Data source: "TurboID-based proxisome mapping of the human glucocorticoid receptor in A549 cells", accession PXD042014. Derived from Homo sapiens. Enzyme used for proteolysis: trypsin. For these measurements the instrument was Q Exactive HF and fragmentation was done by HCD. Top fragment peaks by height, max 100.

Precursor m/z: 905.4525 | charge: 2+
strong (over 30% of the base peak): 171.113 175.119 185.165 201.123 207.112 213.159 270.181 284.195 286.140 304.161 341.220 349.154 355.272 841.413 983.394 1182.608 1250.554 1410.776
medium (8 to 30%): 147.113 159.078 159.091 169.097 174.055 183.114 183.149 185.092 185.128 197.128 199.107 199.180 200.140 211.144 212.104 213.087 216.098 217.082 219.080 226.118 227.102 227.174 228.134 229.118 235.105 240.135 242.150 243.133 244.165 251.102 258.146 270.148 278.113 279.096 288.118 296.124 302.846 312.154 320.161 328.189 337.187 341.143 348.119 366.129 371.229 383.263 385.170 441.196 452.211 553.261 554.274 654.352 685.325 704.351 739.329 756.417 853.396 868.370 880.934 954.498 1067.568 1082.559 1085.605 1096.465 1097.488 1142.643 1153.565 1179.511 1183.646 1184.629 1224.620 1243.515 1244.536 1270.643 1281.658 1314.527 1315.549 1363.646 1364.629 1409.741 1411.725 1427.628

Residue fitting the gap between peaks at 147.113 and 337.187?
That is a gap of 190.074, so it matches tryptophan (W) with oxidation to kynurenine (residue mass 190.074).

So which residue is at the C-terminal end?
Residue: lysine (K).

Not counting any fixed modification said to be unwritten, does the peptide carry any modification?
Yes. Reportable: oxidation on M7 and oxidation to kynurenine on W15.

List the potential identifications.
1) VLGILAM(ox)IDEGETDW(kyn)K | 90%

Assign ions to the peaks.
mz,ion
270.18,b(3)
213.16,b(2)
185.17,a(2)
983.39,y(8)
284.20,internal LGI
355.27,a(4)
1250.55,y(11)-CH4SO
147.11,y(1)
739.33,y(6)
868.37,y(7)
553.26,y(4)
1096.47,y(9)
1314.53,y(11)
383.26,b(4)
1179.51,y(10)-CH4SO
337.19,y(2)
320.16,y(2)-NH3
1243.52,y(10)
1427.63,y(12)
452.21,y(3)
159.09,Imm-W
288.12,internal GET

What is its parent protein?
Inorganic pyrophosphatase (PPA1, Q15181), residues 140 to 155.

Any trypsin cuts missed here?
None.

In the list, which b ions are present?
b2, b3 and b4.